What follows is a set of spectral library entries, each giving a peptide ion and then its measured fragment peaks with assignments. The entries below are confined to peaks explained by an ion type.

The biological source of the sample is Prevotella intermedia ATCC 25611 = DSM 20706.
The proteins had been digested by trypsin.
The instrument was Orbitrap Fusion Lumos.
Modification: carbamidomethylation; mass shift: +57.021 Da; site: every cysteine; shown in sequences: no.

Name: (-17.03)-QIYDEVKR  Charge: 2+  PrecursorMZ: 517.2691
84.044  22 [a1]
84.080  66 [immonium K-NH3]
86.096  353 [immonium L/I]
88.039  56 [immonium D]
102.054  27 [immonium E]
112.086  32 [immonium R-NH3]
136.075  1000 [immonium Y]
175.118  261 [y1]
197.128  369 [a2]
225.123  44 [b2]
228.170  38 [int(VK)]
245.076  77 [int(DE)]
251.102  47 [int(YD-CO)]
257.160  33 [y4-H2O^2+]
266.166  36 [y4^2+]
279.097  205 [int(YD)]
303.213  165 [y2]
323.679  146 [y5^2+]
388.187  54 [b3]
396.205  43 [y6-H2O^2+]
396.699  34 [y6-NH3^2+]
402.282  200 [y3]
405.211  507 [y6^2+]
408.141  59 [int(YDE)]
503.214  90 [b4]
513.316  53 [y4-H2O]
531.325  348 [y4]
628.340  66 [y5-H2O]
629.326  34 [y5-NH3]
646.352  604 [y5]
791.411  42 [y6-H2O]
809.415  311 [y6]
How sure: almost certain, 99%

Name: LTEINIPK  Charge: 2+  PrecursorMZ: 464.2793
84.080  52 [immonium K-NH3]
86.096  1000 [immonium L/I]
87.055  13 [immonium N]
101.107  23 [immonium K]
102.055  36 [immonium E]
129.102  111 [y1-H2O]
130.086  49 [y1-NH3]
147.113  91 [y1]
187.144  447 [a2]
197.128  159 [b2-H2O]
200.139  62 [int(IN-CO)]
203.103  69 [int(TE-CO)]
213.087  28 [int(TE-H2O)]
215.139  200 [b2]
225.124  46 [int(EI-H2O)]
226.155  114 [y2-H2O]
228.135  121 [int(IN)]
231.098  133 [int(TE)]
243.134  34 [int(EI)]
244.166  755 [y2]
326.172  88 [b3-H2O]
339.167  133 [int(EIN-H2O)]
341.218  26 [int(INI)]
344.182  56 [b3]
357.177  274 [int(EIN)]
357.250  58 [y3]
454.266  21 [y4-NH3]
458.225  228 [int(TEIN)]
470.262  36 [int(EINI)]
471.294  90 [y4]
543.314  37 [a5]
553.298  34 [b5-H2O]
554.288  15 [b5-NH3]
571.310  106 [b5]
584.378  180 [y5]
695.411  41 [y6-H2O]
713.421  285 [y6]
796.460  22 [y7-H2O]
814.469  300 [y7]
How sure: almost certain, 99%

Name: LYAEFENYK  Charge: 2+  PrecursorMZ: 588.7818
84.080  90 [immonium K-NH3]
86.096  511 [immonium L/I]
120.080  144 [immonium F]
129.102  271 [y1-H2O]
130.086  70 [y1-NH3]
136.075  1000 [immonium Y]
147.113  147 [y1]
173.092  48 [int(AE-CO)]
201.086  39 [int(AE)]
207.113  69 [int(YA-CO)]
235.108  75 [int(YA)]
244.092  43 [int(EN)]
249.160  953 [a2]
277.119  43 [int(EF)]
277.155  311 [b2]
310.177  119 [y2]
348.156  55 [int(AEF)]
391.162  48 [int(FEN)]
407.193  58 [y3-NH3]
424.219  153 [y3]
553.263  62 [y4]
700.331  217 [y5]
811.368  43 [y6-H2O]
829.372  142 [y6]
900.410  728 [y7]
1063.470  161 [y8]
How sure: almost certain, 99%

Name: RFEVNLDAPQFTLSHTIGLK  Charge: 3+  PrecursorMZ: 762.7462
110.071  89 [immonium H]
120.080  186 [immonium F]
129.102  86 [y1-H2O]
130.086  69 [y1-NH3]
147.113  109 [y1]
187.144  34 [int(TL-CO)]
198.123  56 [int(PQ-CO)]
201.123  26 [int(LS)]
215.139  31 [int(TL)]
226.118  319 [int(PQ)]
228.134  38 [int(NL)]
229.118  58 [int(EV)]
239.113  25 [int(HT)]
260.197  41 [y2]
317.218  93 [y3]
323.669  26 [b5^2+]
343.161  30 [int(EVN)]
373.187  62 [int(PQF)]
380.211  51 [b6^2+]
428.719  22 [b7-H2O^2+]
429.210  19 [b7-NH3^2+]
430.303  68 [y4]
433.219  66 [b3]
434.765  28 [y8^2+]
437.724  46 [b7^2+]
473.244  27 [b8^2+]
474.235  22 [int(PQFT)]
485.289  22 [y9^2+]
531.350  103 [y5]
532.288  93 [b4]
614.342  45 [y11-NH3^2+]
622.855  21 [y11^2+]
646.331  281 [b5]
650.398  25 [y6-H2O]
662.373  35 [y12-H2O^2+]
668.409  103 [y6]
671.380  191 [y12^2+]
706.899  26 [y13^2+]
707.398  39 [y13^2+ M+1]
731.420  42 [a6]
737.430  22 [y7-H2O]
755.440  252 [y7]
759.415  85 [b6]
857.418  68 [b7-NH3]
868.524  152 [y8]
874.441  1000 [b7]
917.482  64 [a8]
919.964  21 [b16-H2O^2+]
945.478  921 [b8]
951.564  32 [y9-H2O]
969.572  227 [y9]
1014.020  26 [b18^2+]
1098.627  44 [y10-H2O]
1116.639  286 [y10]
1142.594  38 [a10]
1153.568  26 [b10-NH3]
1170.589  148 [b10]
1227.676  63 [y11-NH3]
1244.694  67 [y11]
1289.655  22 [a11]
1317.656  37 [b11]
1341.749  112 [y12]
How sure: almost certain, 99%